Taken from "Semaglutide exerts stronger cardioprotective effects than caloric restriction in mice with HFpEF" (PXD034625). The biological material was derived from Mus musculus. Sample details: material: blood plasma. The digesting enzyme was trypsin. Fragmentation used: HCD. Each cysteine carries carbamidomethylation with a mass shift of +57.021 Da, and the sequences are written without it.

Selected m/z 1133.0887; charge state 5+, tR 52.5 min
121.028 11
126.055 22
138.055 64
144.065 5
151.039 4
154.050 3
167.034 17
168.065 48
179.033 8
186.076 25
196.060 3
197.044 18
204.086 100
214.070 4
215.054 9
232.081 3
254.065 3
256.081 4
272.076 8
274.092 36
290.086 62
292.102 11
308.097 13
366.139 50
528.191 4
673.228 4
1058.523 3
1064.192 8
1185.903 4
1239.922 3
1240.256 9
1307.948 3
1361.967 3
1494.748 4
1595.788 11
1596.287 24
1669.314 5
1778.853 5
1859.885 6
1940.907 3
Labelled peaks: none
Suggested sequence: unknown